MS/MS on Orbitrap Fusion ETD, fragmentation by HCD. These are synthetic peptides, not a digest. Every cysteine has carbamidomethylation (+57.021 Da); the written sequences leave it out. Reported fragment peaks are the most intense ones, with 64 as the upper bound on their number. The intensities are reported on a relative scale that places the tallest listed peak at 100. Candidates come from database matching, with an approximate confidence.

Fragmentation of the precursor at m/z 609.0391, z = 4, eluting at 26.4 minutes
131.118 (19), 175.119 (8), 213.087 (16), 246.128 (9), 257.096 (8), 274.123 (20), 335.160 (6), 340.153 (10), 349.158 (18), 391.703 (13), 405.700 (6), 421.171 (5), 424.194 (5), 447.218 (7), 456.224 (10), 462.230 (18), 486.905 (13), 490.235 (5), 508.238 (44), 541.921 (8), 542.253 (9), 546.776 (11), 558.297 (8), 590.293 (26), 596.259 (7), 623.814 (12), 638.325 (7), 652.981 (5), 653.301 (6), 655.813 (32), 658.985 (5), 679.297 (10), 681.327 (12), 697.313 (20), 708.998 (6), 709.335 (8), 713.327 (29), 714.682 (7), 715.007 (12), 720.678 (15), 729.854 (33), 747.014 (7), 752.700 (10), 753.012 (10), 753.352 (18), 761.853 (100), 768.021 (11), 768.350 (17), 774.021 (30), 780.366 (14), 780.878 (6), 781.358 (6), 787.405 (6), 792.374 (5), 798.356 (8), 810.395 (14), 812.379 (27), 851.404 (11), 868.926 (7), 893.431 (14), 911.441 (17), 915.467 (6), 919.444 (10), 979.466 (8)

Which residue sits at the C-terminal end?
R (arginine).

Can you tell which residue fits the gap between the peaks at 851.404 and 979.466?
Gap 128.062: glutamine (Q), residue mass 128.059.

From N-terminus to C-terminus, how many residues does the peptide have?
Peptide length = 21 residues.

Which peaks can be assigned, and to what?
175.119 = y1+, 462.230 = y4+, 851.404 = y7+, 979.466 = y8+, 490.235 = y8++, 546.776 = y9++, 590.293 = y10++, 655.813 = y11++, 713.327 = y12++, 761.853 = y13++, 508.238 = y13+++, 812.379 = y14++, 541.921 = y14+++, 868.926 = y15++, 919.444 = y16++, 658.985 = y17+++, 720.678 = y19+++, 774.021 = y20+++, 274.123 = b2+, 596.259 = b5+, 697.313 = b6+, 349.158 = b6++, 810.395 = b7+, 405.700 = b7++, 911.441 = b8+, 456.224 = b8++, 787.405 = y7-CH4SO+, 915.467 = y8-CH4SO+, 558.297 = y10-CH4SO++, 623.814 = y11-CH4SO++, 681.327 = y12-CH4SO++, 729.854 = y13-CH4SO++, 679.297 = b6-H2O+, 340.153 = b6-H2O++, 893.431 = b8-H2O+, 447.218 = b8-H2O++, 246.128 = a2+, 213.087 = int. PD, 424.194 = int. ANHT, 542.253 = y14+++ iso1

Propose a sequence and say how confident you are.
LCANHTITPDMSLQNM(ox)KGTER
Estimated confidence: confident
Alternatives: -

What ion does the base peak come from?
It is y13++ at m/z 761.853: the last 13 residues (PDMSLQNMKGTER), charge 2+.

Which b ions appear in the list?
b2, b5, b6, b7 and b8.